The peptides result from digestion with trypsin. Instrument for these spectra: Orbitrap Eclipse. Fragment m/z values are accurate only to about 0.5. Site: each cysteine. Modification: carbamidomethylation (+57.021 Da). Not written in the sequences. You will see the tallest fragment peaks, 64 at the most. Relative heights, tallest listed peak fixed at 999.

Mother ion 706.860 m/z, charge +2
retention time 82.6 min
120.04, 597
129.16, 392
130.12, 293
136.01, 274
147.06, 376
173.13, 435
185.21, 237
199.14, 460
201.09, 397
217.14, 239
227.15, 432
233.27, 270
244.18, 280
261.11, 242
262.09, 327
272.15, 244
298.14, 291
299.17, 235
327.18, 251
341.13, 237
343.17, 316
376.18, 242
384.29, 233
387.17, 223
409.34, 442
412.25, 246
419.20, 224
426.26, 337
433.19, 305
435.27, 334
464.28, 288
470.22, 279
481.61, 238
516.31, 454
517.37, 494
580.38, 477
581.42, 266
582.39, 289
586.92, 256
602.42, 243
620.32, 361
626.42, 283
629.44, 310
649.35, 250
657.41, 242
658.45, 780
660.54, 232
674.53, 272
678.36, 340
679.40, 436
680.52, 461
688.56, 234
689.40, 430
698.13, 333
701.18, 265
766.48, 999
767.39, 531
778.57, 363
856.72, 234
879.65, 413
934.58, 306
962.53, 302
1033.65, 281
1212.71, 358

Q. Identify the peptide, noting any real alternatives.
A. VTDAM(+15.99)LPFLFDK
Certainty: 99%

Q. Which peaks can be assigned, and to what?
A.
- 147.06: y1+ +K
- 262.09: y2+ +D
- 409.34: y3+ +F
- 766.48: y6+ +PFL
- 879.65: y7+ +L
- 1212.71: y10+ +DAM(+15.99)
- 657.41: y11++ +T
- 201.09: b2+ +VT
- 387.17: b4+ +DA
- 129.16: y1-H2O+
- 244.18: y2-H2O+
- 298.14: b3-H2O+
- 516.31: b5-H2O+
- 173.13: a2+
- 698.13: p-H2O++
- 120.04: imm F
- 767.39: y6+ iso1

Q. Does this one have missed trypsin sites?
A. The peptide contains none.